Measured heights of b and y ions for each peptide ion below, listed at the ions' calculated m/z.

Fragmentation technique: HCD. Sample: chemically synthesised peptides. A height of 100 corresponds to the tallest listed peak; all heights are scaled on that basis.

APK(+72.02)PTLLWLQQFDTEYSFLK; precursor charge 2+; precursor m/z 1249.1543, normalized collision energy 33
147.113 21 y_1
169.097 26 b_2
260.197 13 y_2
369.213 100 b_3
407.265 15 y_3
494.297 13 y_4
657.361 13 y_5
680.398 7 b_6
887.451 14 y_7
1002.478 6 y_8
1277.605 11 y_10
1405.663 11 y_11
1518.747 6 y_12
1704.827 11 y_13

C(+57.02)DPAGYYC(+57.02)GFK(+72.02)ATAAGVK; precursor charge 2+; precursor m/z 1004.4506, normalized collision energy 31
147.113 48 y_1
246.181 10 y_2
303.203 47 y_3
373.118 3 b_3
374.240 47 y_4
445.277 42 y_5
501.176 56 b_5
546.325 62 y_6
591.303 3 y_11^2+
617.362 96 y_7
664.240 1 b_6
696.273 1 b_11^2+
817.478 44 y_8
866.922 3 y_16^2+
964.546 18 y_9
1021.568 100 y_10
1564.746 50 y_14
1635.784 1 y_15

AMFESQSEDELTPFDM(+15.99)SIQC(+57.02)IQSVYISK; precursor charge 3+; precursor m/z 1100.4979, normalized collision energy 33
147.113 41 y_1
203.085 27 b_2
234.145 100 y_2
347.229 44 y_3
350.153 11 b_3
479.196 15 b_4
510.292 86 y_4
566.228 9 b_5
609.361 22 y_5
694.286 13 b_6
696.393 31 y_6
824.451 24 y_7
937.535 20 y_8
1368.562 10 b_12

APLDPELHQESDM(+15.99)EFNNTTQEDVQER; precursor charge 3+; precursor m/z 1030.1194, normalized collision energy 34
169.097 61 b_2
175.119 88 y_1
282.181 15 b_3
397.208 76 b_4
432.220 41 y_3
531.289 76 y_4
646.315 42 y_5
667.303 20 y_11^2+
775.358 59 y_6
903.417 42 y_7
1004.464 100 y_8
1105.512 47 y_9
1219.555 27 y_10
1332.607 23 b_12
1333.598 45 y_11

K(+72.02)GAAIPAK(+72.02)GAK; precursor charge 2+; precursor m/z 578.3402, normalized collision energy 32
147.113 3 y_1
218.150 1 y_2
257.155 1 b_5^2+
258.145 26 b_2
275.171 8 y_3
305.682 1 b_6^2+
322.192 1 y_6^2+
329.182 58 b_3
378.734 1 y_7^2+
400.219 35 b_4
469.769 1 b_9^2+
475.287 7 y_4
505.287 1 b_10^2+
513.303 9 b_5
546.325 3 y_5
610.356 1 b_6
643.377 100 y_6
681.393 2 b_7
756.461 21 y_7
827.499 24 y_8
881.509 1 b_8
898.536 19 y_9
938.531 1 b_9
955.557 22 y_10
1009.568 1 b_10

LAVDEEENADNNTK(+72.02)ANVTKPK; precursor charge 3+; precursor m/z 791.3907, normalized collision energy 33
147.113 13 y_1
185.128 85 b_2
244.166 100 y_2
284.197 7 b_3
372.261 17 y_3
399.224 8 b_4
473.308 16 y_4
479.290 4 y_8^2+
528.266 5 b_5
572.377 10 y_5
586.835 5 y_10^2+
686.420 20 y_6
701.370 11 y_12^2+
736.889 14 y_13^2+
757.457 35 y_7
793.910 17 y_14^2+
858.432 11 y_15^2+
922.953 11 y_16^2+
957.573 21 y_8
987.474 14 y_17^2+
1044.988 30 y_18^2+
1058.620 17 y_9
1094.522 5 y_19^2+
1130.040 6 y_20^2+
1172.663 11 y_10
1286.706 12 y_11
1401.733 21 y_12
1472.770 7 y_13

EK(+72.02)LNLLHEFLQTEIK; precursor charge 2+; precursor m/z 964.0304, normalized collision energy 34
147.113 63 y_1
260.197 62 y_2
330.166 100 b_2
443.250 32 b_3
490.287 22 y_4
557.293 14 b_4
670.377 26 b_5
731.430 21 y_6
878.498 36 y_7
920.520 20 b_7
1007.541 42 y_8
1049.563 20 b_8
1144.600 87 y_9
1196.631 23 b_9
1257.684 34 y_10
1309.715 25 b_10
1370.768 12 y_11
1484.811 23 y_12

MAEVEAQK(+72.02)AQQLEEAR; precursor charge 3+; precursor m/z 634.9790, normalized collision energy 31
175.119 61 y_1
203.085 60 b_2
246.156 40 y_2
309.166 3 y_5^2+
332.127 60 b_3
375.199 40 y_3
431.196 19 b_4
437.225 10 y_7^2+
472.743 5 y_8^2+
480.229 31 b_8^2+
504.241 53 y_4
515.747 3 b_9^2+
560.238 22 b_5
572.801 1 y_9^2+
617.325 100 y_5
631.276 13 b_6
672.349 1 y_11^2+
745.384 63 y_6
759.334 26 b_7
873.442 63 y_7
944.480 76 y_8
959.450 2 b_8
1030.487 6 b_9
1144.596 16 y_9
1158.546 5 b_10
1272.654 3 y_10
1343.691 3 y_11
1399.689 1 b_12
1472.734 1 y_12